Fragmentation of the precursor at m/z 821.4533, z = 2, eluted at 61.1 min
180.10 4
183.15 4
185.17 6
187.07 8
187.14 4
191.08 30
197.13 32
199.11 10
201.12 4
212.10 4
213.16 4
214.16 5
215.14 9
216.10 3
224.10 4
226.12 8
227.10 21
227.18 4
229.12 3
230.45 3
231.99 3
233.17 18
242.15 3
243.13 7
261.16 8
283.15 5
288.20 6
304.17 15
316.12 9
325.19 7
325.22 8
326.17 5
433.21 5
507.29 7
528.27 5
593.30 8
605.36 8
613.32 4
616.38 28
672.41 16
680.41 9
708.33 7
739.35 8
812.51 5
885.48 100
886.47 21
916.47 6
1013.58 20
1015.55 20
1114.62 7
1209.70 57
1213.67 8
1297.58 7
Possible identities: {"(+43.01)-FIEPVKPGDTIQVR": 0.40, "something unlisted": 0.60}
What each peak is:
180.10 4 n/a
183.15 4 n/a
185.17 6 n/a
187.07 8 n/a
187.14 4 int TI-CO
191.08 30 b1
197.13 32 int PV
199.11 10 int EP-CO
201.12 4 n/a
212.10 4 n/a
213.16 4 n/a
214.16 5 int IQ-CO
215.14 9 int TI
216.10 3 n/a
224.10 4 n/a
226.12 8 n/a
227.10 21 int EP
227.18 4 n/a
229.12 3 n/a
230.45 3 n/a
231.99 3 n/a
233.17 18 n/a
242.15 3 int IQ
243.13 7 int IE
261.16 8 n/a
283.15 5 n/a
288.20 6 n/a
304.17 15 b2
316.12 9 n/a
325.19 7 n/a
325.22 8 int PVK
326.17 5 int EPV
433.21 5 b3
507.29 7 y9^2
528.27 5 n/a
593.30 8 n/a
605.36 8 y11^2
613.32 4 n/a
616.38 28 y5
672.41 16 n/a
680.41 9 n/a
708.33 7 n/a
739.35 8 n/a
812.51 5 n/a
885.48 100 y8
886.47 21 n/a
916.47 6 n/a
1013.58 20 y9
1015.55 20 n/a
1114.62 7 n/a
1209.70 57 y11
1213.67 8 n/a
1297.58 7 n/a

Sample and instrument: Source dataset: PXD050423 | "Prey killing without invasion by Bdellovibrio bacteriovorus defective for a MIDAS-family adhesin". Recorded for this sample: organism: Escherichia coli prey with Bdellovibrio bacteriovorus predator; strain: B. bacteriovorus HD100 Δbd0875 on E. coli S17-1; material: empty bdelloplasts enriched by Percoll gradient; genotype: predator deletion of bd0875 (MIDAS adhesin). The protease here was trypsin. Note that the data were acquired on Q Exactive with HCD fragmentation.